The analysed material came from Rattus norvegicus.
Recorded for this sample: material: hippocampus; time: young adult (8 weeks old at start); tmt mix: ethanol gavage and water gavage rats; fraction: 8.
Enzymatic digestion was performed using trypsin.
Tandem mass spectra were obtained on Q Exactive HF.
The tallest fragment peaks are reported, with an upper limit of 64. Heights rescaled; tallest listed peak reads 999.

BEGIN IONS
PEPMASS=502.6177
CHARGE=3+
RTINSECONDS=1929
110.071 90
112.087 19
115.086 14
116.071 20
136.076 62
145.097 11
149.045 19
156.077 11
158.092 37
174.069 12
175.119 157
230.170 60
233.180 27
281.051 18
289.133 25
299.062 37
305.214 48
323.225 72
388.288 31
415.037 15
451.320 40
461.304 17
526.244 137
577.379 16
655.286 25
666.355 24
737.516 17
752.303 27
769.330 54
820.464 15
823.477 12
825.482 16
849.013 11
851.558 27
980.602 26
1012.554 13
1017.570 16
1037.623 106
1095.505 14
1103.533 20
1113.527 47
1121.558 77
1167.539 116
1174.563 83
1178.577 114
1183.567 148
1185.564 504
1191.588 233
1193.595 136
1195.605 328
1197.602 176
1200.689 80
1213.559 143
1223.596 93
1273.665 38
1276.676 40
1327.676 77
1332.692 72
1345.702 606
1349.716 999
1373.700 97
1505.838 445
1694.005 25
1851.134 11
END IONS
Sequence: [TMTpro]-K[TMTpro]NEGYMR (highly likely)
Modified residues: a TMTpro tag on the N-terminus and a TMTpro tag on K1
Error: -0.3 ppm
Intensity explained: 21%
Backbone bonds with an ion: 6 of 6
Order taken from the database: none
Fragment matches: {"112.087": "Imm-R-NH3", "136.076": "Imm-Y", "158.092": "y1-NH3", "175.119": "y1", "289.133": "y2-NH3", "305.214": "cleaved tag", "526.244": "y4", "655.286": "y5", "737.516": "b1", "752.303": "y6-NH3", "769.330": "y6", "851.558": "b2", "980.602": "b3", "1037.623": "b4", "1200.689": "b5", "1505.838": "prec"}